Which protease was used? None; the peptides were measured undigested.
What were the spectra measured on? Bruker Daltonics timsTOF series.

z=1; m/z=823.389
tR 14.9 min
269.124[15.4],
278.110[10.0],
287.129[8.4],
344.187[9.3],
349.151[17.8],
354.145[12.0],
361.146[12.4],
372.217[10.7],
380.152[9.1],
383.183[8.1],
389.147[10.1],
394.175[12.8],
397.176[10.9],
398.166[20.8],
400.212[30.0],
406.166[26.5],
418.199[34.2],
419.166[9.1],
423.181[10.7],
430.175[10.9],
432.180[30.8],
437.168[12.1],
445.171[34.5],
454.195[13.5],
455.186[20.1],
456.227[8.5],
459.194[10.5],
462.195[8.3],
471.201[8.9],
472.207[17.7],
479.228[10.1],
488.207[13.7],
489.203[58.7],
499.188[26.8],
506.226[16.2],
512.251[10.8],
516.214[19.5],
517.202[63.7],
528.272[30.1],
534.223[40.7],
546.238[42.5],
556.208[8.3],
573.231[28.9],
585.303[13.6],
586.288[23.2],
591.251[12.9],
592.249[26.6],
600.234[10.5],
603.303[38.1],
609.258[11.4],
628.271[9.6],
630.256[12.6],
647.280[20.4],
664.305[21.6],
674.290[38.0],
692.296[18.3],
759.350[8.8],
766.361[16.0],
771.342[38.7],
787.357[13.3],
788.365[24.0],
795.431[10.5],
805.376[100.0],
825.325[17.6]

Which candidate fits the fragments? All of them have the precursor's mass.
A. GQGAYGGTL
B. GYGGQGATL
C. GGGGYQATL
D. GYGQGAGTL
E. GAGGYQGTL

GYGQGAGTL (D). Looking at matched b and y ions, we get 4 for A, 5 for B, 3 for C, 7 for D and 5 for E.

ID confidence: very strong
What each peak is:
- y7, 603.303
- y8, 766.361
- b3, 278.110
- b4, 406.166
- b6, 534.223
- b7, 591.251
- b8, 692.296
- y5-H2O, 400.212
- y6-H2O, 528.272
- b4-NH3, 389.147
- b5-H2O, 445.171
- b6-H2O, 516.214
- b6-NH3, 517.202
- b7-H2O, 573.231
- b8-H2O, 674.290
- a6, 506.226
- a8, 664.305
- p-H2O, 805.376
- int. GAGT, 287.129
- int. YGQ, 349.151